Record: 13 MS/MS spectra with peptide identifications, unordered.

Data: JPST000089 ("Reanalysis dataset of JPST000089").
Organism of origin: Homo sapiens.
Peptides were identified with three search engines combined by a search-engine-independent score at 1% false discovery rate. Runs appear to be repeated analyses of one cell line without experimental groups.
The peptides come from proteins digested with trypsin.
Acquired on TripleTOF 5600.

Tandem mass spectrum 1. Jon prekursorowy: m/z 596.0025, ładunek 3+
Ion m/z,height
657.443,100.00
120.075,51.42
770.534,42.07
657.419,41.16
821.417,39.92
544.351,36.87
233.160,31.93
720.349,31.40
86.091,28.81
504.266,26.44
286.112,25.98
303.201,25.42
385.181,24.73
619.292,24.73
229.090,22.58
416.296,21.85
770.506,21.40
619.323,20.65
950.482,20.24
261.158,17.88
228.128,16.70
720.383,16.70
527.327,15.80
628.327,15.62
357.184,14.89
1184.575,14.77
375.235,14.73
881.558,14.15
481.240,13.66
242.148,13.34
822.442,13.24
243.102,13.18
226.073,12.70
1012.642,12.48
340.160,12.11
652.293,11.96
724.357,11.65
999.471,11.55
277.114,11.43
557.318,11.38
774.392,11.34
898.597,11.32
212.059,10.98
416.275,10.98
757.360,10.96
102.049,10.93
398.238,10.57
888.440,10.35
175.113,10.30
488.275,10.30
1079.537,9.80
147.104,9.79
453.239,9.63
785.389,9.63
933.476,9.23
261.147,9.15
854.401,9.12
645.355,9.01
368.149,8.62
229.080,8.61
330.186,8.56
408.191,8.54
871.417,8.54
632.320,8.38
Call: NNGVLFENQLLQIGVK
How sure: 99%
Protein match: AP-2 complex subunit alpha-1 (AP2A1, O95782)
Fragment ions: 657.419 [y6] | 544.351 [y5] | 286.112 [b3] | 303.201 [y3] | 385.181 [b4] | 229.090 [b2] | 770.506 [y7] | 527.327 [y5-NH3] | 357.184 [a4] | 881.558 [y8-NH3] | 481.240 [b5-NH3] | 999.471 [b9-NH3] | 774.392 [b7] | 416.275 [y4] | 757.360 [b7-NH3] | 398.238 [internal QIGV] | 368.149 [b4-NH3]

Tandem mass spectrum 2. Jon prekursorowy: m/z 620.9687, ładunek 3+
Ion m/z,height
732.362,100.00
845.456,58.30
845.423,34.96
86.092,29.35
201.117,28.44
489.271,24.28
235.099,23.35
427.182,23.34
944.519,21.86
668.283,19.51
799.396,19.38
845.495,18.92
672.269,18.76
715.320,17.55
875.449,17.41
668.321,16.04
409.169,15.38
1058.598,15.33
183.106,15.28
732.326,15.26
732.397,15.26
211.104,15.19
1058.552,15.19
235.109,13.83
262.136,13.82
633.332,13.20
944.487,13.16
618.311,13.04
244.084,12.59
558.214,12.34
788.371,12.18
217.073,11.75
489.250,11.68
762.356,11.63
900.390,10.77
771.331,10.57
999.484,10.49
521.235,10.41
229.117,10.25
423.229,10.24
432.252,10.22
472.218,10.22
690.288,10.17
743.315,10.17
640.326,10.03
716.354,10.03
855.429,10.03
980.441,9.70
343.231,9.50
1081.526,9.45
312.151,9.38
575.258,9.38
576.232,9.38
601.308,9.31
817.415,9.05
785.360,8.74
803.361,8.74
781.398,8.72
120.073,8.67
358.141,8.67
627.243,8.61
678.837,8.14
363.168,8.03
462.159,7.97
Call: EVTDMNLNVINEGGIDK
How sure: 99%
Protein match: Protein Niban 2 (NIBAN2, Q96TA1)
Fragment ions: 732.362 [y7] | 845.423 [y8] | 489.271 [y5] | 427.182 [b4-H2O] | 944.519 [y9] | 672.269 [b6-H2O] | 715.320 [y7-NH3] | 211.104 [b2-H2O] | 1058.552 [y10] | 262.136 [y2] | 618.311 [y6] | 558.214 [b5-H2O] | 900.390 [b8-NH3] | 229.117 [b2] | 423.229 [y8++] | 432.252 [y4] | 690.288 [b6] | 312.151 [b3-H2O] | 576.232 [b5] | 785.360 [b7-H2O] | 803.361 [b7]

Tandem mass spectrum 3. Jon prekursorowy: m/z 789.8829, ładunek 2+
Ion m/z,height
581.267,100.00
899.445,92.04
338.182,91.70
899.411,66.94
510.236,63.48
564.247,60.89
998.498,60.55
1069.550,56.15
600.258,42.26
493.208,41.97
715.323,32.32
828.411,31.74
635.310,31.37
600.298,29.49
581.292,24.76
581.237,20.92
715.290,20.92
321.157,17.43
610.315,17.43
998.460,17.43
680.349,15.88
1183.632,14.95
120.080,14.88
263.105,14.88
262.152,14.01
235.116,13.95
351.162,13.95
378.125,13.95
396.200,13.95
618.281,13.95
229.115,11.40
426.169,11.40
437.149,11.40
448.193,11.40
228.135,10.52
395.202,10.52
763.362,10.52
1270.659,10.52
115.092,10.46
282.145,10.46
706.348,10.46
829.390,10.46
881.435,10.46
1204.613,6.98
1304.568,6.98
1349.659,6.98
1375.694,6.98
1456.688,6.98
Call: [-17.0265]-QGLNNAVALDFDYR
How sure: 90%
Protein match: Prolow-density lipoprotein receptor-related protein 1 (LRP1, Q07954)
Fragment ions: 581.267 [b6] | 338.182 [y2] | 899.411 [y7] | 510.236 [b5] | 564.247 [b6-NH3] | 998.498 [y8] | 1069.550 [y9] | 493.208 [b5-NH3] | 715.290 [y5] | 321.157 [y2-NH3] | 680.349 [b7] | 120.080 [imm. F] | 263.105 [internal DF] | 426.169 [internal FDY] | 228.135 [internal LN] | 282.145 [b3]

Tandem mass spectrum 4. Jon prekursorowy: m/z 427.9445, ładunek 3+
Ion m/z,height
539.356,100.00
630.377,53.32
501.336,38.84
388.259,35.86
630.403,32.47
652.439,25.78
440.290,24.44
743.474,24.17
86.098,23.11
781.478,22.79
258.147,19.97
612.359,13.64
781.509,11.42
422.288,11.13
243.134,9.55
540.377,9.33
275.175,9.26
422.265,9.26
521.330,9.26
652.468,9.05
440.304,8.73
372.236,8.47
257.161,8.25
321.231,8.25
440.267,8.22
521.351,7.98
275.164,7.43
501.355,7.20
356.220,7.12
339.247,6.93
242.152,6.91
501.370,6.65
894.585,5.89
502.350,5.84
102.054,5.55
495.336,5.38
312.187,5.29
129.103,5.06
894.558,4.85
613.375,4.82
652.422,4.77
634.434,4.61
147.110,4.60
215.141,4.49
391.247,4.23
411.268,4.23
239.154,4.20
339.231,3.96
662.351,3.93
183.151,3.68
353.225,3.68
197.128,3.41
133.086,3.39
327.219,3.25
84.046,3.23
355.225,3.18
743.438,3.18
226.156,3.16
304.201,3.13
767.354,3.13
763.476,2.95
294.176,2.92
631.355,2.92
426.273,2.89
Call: KPITVLEILQK
How sure: 99%
Protein match: Reversion-inducing cysteine-rich protein with Kazal motifs (RECK, O95980)
Fragment ions: 539.356 [b5] | 630.377 [y5] | 501.336 [y4] | 388.259 [y3] | 652.439 [b6] | 440.290 [b4] | 743.474 [y6] | 86.098 [imm. L/I] | 781.478 [b7] | 258.147 [y2-NH3] | 243.134 [internal LE] | 275.175 [y2] | 422.265 [p-NH3+++] | 372.236 [y6++] | 257.161 [y2-H2O] | 321.231 [b3-H2O] | 521.351 [b5-H2O] | 356.220 [internal LEI] | 242.152 [internal LQ] | 102.054 [imm. E] | 129.103 [y1-H2O] | 894.558 [b8] | 634.434 [b6-H2O] | 147.110 [y1] | 215.141 [internal IT] | 391.247 [b7++] | 197.128 [internal IT-H2O] | 226.156 [b2] | 763.476 [b7-H2O]

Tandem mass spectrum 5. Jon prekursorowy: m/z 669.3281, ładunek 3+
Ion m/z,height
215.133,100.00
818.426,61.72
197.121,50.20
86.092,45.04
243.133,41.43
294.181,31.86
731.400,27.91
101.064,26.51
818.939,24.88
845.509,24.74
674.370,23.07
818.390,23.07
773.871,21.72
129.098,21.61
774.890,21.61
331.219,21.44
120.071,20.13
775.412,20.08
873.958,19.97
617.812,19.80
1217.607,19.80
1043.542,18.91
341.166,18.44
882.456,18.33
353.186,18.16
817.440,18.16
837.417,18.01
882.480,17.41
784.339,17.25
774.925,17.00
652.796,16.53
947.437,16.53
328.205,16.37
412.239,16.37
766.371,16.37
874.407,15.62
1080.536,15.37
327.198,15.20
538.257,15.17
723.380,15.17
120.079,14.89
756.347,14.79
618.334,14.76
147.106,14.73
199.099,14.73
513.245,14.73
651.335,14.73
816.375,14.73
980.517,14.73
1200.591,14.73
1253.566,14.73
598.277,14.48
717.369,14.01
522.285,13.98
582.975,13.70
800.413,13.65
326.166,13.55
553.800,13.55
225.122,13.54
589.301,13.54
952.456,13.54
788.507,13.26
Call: EIQSSNLETAMSVIGDRR
How sure: 90%
Protein match: Huntingtin-interacting protein K (HYPK, Q9NX55)
Fragment ions: 243.133 [b2] | 774.890 [y14++] | 331.219 [y2] | 617.812 [y11++] | 1217.607 [y11-NH3] | 353.186 [b3-H2O] | 766.371 [y14-NH3++] | 225.122 [b2-H2O]

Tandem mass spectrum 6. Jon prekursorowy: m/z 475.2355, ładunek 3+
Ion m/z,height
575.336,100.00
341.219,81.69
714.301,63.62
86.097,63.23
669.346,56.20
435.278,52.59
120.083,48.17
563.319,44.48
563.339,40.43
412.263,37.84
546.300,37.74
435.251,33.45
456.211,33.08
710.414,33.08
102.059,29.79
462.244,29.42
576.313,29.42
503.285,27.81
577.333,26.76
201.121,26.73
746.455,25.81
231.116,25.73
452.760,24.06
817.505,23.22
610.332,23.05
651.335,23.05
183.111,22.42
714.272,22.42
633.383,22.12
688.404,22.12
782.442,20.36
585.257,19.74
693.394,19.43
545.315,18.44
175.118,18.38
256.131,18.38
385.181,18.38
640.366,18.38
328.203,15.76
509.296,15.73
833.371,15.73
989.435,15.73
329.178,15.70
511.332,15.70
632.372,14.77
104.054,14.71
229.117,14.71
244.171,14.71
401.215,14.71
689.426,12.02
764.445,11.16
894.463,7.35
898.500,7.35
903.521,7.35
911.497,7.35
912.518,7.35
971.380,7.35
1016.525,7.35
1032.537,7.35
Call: APASEEEFQFLR
How sure: 99%
Protein match: Protein PML (PML, P29590)
Fragment ions: 714.301 [b7] | 86.097 [imm. L/I] | 435.278 [y3] | 120.083 [imm. F] | 563.339 [y4] | 546.300 [y4-NH3] | 456.211 [b5] | 710.414 [y5] | 585.257 [b6] | 175.118 [y1] | 256.131 [internal PAS] | 989.435 [b9]

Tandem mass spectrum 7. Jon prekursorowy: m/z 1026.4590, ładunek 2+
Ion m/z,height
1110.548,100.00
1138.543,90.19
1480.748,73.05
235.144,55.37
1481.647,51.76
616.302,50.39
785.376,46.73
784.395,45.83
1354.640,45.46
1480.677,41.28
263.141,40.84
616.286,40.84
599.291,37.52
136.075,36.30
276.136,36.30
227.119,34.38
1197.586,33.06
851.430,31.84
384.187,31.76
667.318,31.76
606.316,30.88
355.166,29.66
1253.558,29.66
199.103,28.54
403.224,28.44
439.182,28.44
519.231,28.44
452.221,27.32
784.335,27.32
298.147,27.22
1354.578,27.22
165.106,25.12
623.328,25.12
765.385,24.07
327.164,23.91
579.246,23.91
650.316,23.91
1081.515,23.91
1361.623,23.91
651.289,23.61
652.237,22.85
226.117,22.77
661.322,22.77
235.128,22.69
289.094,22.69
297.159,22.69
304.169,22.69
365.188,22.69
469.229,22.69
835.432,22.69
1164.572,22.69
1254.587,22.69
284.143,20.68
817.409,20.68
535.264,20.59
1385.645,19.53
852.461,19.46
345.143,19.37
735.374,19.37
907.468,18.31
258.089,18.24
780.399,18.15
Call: YVFQC[+57.0215]TDGSSFVEEVER
How sure: 90%
Protein match: Slit homolog 3 protein (SLIT3, O75094)
Fragment ions: 1138.543 [y10] | 235.144 [a2] | 1354.640 [y12] | 263.141 [b2] | 136.075 [imm. Y] | 1253.558 [y11] | 403.224 [y3] | 1081.515 [y9] | 661.322 [y5] | 304.169 [y2] | 907.468 [y7]

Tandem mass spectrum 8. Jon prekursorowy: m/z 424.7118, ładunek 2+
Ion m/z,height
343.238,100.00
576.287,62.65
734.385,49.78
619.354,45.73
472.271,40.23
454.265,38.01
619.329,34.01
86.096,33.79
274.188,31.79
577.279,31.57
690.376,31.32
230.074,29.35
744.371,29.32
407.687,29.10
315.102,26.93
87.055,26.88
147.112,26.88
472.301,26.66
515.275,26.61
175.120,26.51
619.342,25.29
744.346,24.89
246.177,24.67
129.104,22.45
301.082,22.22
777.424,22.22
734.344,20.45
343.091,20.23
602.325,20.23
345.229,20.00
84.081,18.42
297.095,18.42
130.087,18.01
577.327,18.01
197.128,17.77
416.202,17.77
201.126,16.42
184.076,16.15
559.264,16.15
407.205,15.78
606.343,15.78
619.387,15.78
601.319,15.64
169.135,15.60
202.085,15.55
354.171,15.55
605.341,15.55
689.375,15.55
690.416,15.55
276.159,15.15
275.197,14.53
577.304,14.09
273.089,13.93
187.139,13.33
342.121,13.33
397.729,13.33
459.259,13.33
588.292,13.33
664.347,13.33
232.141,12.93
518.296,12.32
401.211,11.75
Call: NDFEPVK
How sure: 99%
Protein match: Unconventional myosin-IXb (MYO9B, Q13459)
Fragment ions: 343.238 [y3] | 734.385 [y6] | 472.271 [y4] | 454.265 [y4-H2O] | 230.074 [b2] | 87.055 [a1] | 147.112 [y1] | 619.342 [y5] | 246.177 [y2] | 602.325 [y5-NH3] | 84.081 [imm. K-NH3] | 130.087 [y1-NH3] | 416.202 [p-NH3++] | 601.319 [y5-H2O] | 202.085 [a2]

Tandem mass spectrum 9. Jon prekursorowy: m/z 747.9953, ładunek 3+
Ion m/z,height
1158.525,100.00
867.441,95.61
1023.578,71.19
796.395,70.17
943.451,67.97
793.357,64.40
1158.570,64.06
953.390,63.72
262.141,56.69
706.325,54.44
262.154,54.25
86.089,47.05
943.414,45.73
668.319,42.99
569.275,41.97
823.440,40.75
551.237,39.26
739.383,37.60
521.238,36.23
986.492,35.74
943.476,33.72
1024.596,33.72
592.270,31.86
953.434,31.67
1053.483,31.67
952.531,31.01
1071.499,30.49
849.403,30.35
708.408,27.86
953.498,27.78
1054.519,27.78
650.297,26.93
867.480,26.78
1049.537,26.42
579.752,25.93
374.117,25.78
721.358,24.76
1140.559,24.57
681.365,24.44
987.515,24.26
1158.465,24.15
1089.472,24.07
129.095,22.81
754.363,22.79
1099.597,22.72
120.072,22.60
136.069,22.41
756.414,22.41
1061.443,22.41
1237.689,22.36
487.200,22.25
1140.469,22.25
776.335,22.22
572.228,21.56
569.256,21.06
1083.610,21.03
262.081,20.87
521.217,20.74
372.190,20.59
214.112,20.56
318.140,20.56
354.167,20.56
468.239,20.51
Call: GPGSWWTSTESLC[+57.0215]SNASGDSR
How sure: 90%
Protein match: KN motif and ankyrin repeat domain-containing protein 2 (KANK2, Q63ZY3)
Fragment ions: 793.357 [y8] | 953.390 [y9] | 706.325 [y7] | 262.154 [y2] | 521.238 [y5] | 592.270 [y6] | 1158.465 [b11-H2O] | 1089.472 [b10] | 776.335 [y8-NH3]

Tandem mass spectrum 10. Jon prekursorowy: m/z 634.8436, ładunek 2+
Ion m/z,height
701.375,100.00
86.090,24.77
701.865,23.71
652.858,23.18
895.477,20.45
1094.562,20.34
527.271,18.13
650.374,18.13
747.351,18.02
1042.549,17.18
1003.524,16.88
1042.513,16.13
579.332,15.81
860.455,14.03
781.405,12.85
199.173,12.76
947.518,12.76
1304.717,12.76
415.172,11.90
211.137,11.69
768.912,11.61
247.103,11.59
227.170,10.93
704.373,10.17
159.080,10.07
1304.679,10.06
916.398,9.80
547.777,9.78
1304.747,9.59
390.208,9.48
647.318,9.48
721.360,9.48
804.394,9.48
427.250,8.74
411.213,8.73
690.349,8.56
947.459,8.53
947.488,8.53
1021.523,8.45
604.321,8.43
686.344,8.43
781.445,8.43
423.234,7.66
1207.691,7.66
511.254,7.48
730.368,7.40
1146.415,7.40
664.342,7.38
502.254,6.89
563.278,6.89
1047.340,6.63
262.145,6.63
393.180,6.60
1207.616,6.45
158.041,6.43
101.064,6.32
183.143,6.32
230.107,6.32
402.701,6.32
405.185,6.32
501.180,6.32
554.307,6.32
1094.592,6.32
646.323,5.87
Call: LLFNMAGVTFR
How sure: 90%
Protein match: Deoxycytidylate deaminase (DCTD, P32321)
Fragment ions: 1094.562 [b10] | 650.374 [y6] | 1042.513 [y9] | 579.332 [y5] | 781.405 [y7] | 947.488 [b9] | 423.234 [y3] | 730.368 [b7-NH3]

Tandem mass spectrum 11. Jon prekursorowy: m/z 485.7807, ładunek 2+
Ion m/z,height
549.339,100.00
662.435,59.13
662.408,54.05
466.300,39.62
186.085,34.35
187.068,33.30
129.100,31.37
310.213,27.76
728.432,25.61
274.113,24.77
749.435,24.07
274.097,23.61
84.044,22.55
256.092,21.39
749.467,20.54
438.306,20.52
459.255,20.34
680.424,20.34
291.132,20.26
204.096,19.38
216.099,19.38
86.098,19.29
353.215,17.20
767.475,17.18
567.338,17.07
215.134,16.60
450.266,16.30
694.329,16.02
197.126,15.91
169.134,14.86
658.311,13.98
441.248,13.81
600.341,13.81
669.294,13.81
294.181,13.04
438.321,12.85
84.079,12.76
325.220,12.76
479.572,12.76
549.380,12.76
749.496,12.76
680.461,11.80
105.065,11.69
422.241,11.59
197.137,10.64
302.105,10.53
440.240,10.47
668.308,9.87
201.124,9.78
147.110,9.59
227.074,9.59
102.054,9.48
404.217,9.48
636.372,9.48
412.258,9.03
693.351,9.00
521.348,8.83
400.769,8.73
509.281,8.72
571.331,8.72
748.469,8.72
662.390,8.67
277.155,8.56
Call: ELKPVLSQG
How sure: 99%
Protein match: AP-3 complex subunit beta-1 (AP3B1, O00203)
Fragment ions: 549.339 [b5-H2O] | 662.435 [b6-H2O] | 187.068 [y2-NH3] | 310.213 [internal PVL] | 728.432 [y7] | 84.044 [imm. E-H2O] | 749.467 [b7-H2O] | 291.132 [y3] | 204.096 [y2] | 86.098 [imm. L/I] | 353.215 [b3-H2O] | 767.475 [b7] | 450.266 [b4-H2O] | 600.341 [y6] | 102.054 [a1] | 404.217 [y4] | 412.258 [y8-H2O++]

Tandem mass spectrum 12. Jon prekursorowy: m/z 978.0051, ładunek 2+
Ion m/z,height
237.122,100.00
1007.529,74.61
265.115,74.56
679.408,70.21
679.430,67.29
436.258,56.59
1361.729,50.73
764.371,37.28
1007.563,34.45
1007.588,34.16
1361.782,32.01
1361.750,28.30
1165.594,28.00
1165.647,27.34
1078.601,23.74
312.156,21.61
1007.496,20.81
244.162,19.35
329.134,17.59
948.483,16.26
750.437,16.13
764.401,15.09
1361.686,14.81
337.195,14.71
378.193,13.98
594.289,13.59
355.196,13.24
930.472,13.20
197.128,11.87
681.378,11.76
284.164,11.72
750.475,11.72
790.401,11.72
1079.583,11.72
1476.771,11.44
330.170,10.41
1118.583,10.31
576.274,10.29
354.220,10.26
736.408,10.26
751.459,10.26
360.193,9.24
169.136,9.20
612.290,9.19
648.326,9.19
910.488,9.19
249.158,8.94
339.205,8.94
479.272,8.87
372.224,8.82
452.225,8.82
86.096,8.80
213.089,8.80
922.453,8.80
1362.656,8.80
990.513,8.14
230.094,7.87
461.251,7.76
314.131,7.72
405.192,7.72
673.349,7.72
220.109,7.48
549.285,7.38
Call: TYITDPVSAPC[+57.0215]APPLQPK
How sure: 99%
Protein match: Lipoma-preferred partner (LPP, Q93052)
Fragment ions: 237.122 [a2] | 1007.529 [y9] | 265.115 [b2] | 679.408 [y6] | 436.258 [internal PPLQ] | 1361.729 [y13] | 1165.594 [y11] | 312.156 [internal DPV] | 244.162 [y2] | 948.483 [b9] | 750.437 [y7] | 355.196 [y3-NH3] | 930.472 [b9-H2O] | 197.128 [internal PV] | 681.378 [y13++] | 790.401 [b7] | 1476.771 [y14] | 576.274 [b5-H2O] | 360.193 [b3-H2O] | 910.488 [y8] | 339.205 [internal PLQ] | 372.224 [y3] | 86.096 [imm. L/I] | 990.513 [y9-NH3]

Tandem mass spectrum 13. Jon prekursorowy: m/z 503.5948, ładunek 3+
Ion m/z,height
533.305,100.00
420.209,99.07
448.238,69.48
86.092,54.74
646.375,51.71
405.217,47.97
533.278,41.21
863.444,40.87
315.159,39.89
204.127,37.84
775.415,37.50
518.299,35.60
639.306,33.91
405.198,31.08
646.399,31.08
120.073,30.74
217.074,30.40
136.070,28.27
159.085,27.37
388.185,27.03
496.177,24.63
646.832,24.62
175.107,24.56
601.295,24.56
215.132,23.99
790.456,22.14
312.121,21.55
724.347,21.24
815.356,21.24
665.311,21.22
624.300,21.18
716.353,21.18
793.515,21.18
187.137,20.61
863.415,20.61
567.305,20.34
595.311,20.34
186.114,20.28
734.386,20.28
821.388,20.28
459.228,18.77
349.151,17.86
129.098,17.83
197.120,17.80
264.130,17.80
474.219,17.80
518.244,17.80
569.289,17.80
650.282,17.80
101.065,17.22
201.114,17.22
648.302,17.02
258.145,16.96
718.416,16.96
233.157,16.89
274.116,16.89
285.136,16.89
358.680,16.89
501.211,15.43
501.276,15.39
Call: QYIISEELISEGK
How sure: 85%
Not ruled out: something else (15%)
Protein match: ADP-sugar pyrophosphatase (NUDT5, Q9UKK9)
Fragment ions: 420.209 [y4] | 646.375 [y6] | 405.217 [b3] | 775.415 [y7] | 518.299 [b4] | 388.185 [b3-NH3] | 716.353 [b6-H2O] | 863.415 [b7] | 734.386 [b6] | 264.130 [a2] | 258.145 [y5-H2O++] | 274.116 [b2-H2O] | 501.276 [b4-NH3]